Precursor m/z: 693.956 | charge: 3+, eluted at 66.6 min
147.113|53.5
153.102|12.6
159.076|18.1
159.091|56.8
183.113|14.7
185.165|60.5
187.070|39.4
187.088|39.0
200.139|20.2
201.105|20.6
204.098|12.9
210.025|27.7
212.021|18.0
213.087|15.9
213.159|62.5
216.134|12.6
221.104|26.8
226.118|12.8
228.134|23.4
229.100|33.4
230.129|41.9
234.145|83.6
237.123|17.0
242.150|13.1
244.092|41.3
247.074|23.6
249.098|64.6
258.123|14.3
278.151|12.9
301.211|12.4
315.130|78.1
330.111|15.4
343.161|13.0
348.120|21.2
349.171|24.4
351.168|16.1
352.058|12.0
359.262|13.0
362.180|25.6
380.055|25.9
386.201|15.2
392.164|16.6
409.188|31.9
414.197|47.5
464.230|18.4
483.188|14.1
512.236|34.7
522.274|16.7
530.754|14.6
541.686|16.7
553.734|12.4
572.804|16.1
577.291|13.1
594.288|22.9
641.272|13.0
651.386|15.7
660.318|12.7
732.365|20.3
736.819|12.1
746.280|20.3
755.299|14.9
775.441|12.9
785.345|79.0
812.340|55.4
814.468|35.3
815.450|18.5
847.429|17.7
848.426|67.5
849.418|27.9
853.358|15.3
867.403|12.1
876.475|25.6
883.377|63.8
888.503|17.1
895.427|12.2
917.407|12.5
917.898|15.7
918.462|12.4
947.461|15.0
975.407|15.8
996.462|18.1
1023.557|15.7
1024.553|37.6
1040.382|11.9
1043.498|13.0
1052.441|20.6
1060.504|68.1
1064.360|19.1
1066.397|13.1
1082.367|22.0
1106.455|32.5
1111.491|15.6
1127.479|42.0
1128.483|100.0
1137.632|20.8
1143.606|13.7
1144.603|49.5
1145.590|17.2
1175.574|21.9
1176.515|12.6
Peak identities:
147.113 y1 +K
278.151 y2 +M
464.230 y3 +W
736.819 y12(2+)
785.345 y13(2+) +P
917.407 y15(2+) +TY
247.074 b2 +MD
348.120 b3 +T
1106.455 y9-NH3
553.734 y9-NH3(2+)
330.111 b3-H2O
159.091 immonium W
Top candidate: MDTYPYADRDGMAEWMK (strong)
PTMs: none | Molecular formula: C90H130N22O29S3 | Matched intensity: 13% | Cleavages seen: 7 of 16 | Observed mass: 2078.846 Da

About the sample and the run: Sample source (organism): Segatella baroniae B14. Digestion of the proteins employed trypsin. The measurements used Q Exactive HF as the mass spectrometer and HCD for fragmentation.